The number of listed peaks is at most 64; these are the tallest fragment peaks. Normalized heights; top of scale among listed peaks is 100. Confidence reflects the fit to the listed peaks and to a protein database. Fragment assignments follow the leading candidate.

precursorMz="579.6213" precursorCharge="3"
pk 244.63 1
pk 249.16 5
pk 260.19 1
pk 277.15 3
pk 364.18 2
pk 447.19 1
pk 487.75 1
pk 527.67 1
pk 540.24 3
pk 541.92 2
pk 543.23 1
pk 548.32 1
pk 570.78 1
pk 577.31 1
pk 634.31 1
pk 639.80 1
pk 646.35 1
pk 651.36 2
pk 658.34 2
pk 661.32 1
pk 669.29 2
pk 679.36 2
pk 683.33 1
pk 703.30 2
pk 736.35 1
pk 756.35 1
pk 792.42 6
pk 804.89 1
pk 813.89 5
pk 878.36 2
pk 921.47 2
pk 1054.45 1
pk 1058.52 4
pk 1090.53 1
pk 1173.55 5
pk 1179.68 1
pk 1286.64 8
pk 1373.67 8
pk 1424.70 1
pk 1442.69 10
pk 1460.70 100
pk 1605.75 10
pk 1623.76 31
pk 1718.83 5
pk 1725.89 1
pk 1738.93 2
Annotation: 249.16 a2+ | 260.19 y2+ | 277.15 b2+ | 364.18 b3+ | 541.92 y14+++ | 661.32 b6-H2O+ | 792.42 y7+ | 921.47 y8+ | 1058.52 y9+ | 1173.55 y10+ | 1286.64 y11+ | 1373.67 y12+ | 1442.69 y13-H2O+ | 1460.70 y13+ | 1605.75 y14-H2O+ | 1623.76 y14+
Possible identities:
* LYSSIDHEGSTWTIK (confident, 99%)
Calculated monoisotopic mass: 1735.8417 Da
Intensity explained: 80%
Bonds covered: 9 of 14
Protein: NudC domain-containing protein 1 (Nudcd1, Q6PIP5)
Position in protein: 324-338
Observed mass: 1735.842 Da
Residues the ladder does not order: G9-T13, I14-K15

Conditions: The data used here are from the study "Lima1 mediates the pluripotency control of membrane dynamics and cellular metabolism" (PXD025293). Organism of origin: Mus musculus. Sample details: treatment: proximity-dependent biotinylation of Lima1 interactors; extract: anti-biotin antibody enrichment of biotinylated peptides. Proteolysis: trypsin. Which instrument? timsTOF Pro. Where isotope peaks gave a fragment's charge, it was converted to its singly charged m/z.